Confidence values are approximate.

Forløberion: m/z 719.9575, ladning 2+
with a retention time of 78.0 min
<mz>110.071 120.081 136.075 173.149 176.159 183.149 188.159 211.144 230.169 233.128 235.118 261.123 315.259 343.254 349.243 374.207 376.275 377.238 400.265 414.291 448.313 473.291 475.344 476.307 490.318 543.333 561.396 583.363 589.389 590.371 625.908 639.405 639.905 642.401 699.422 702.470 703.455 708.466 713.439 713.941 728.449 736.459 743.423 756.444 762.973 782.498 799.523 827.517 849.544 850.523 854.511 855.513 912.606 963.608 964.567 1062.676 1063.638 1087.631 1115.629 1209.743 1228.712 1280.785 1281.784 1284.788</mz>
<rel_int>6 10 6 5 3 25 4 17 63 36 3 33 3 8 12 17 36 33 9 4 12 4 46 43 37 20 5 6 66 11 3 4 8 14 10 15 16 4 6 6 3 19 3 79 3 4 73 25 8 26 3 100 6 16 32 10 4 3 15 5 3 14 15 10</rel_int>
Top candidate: [+229.1629]-FVIFLDVK[+229.1629]
Conf.: confident, 99%
Elemental formula: C66[13C]8H117N11[15N]2O15
Theoretical neutral mass: 1437.9001 Da
Mass error: +0.2 ppm
Backbone bonds with an ion: 7 of 7
From protein: Alpha-crystallin A chain (Cryaa, P24622)
Species: Mus musculus
Neutral mass: 1437.900 Da
Order not shown by the fragments: none
Marked peaks:
* 120.081 = imm. F
* 230.169 = tag ion
* 349.243 = a1
* 376.275 = y1
* 377.238 = b1
* 448.313 = a2
* 475.344 = y2
* 476.307 = b2
* 561.396 = a3
* 589.389 = b3
* 590.371 = y3
* 703.455 = y4
* 708.466 = a4
* 736.459 = b4
* 849.544 = b5
* 850.523 = y5
* 963.608 = y6
* 964.567 = b6
* 1062.676 = y7
* 1063.638 = b7

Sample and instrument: This sample is of Mus musculus origin. Conditions of this sample: strain: C57BL/6N; sex: male and female mixed in TMT set. Proteolysis: trypsin. Data were collected with HCD fragmentation on Orbitrap Exploris 240.